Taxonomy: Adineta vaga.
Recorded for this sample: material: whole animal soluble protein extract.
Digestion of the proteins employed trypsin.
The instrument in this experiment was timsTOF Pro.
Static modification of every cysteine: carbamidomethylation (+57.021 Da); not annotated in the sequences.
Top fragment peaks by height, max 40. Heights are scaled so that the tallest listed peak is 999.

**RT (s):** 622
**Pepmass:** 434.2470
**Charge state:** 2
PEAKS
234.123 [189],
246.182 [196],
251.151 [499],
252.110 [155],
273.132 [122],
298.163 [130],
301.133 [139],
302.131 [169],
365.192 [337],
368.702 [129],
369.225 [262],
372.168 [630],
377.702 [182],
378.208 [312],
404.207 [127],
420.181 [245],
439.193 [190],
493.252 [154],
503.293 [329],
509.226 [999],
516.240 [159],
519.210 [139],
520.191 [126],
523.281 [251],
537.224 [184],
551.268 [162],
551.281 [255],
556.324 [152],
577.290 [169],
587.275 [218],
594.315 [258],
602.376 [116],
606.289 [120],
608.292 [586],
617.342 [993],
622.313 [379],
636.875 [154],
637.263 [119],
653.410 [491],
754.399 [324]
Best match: LHNWAVK
Assignment confidence: 95%
PTMs: none | Molecular formula: C41H62N12O9 | Calculated monoisotopic mass: 866.4763 Da | Error: +3.7 ppm | Observed mass: 866.479 Da | Order taken from the database: V6-K7
Explained peaks:
246.182 → y2
251.151 → b2
365.192 → b3
372.168 → internal-NWA
377.702 → y6++
503.293 → y4
509.226 → internal-HNWA
523.281 → a4
551.268 → b4
594.315 → a5
617.342 → y5
622.313 → b5
754.399 → y6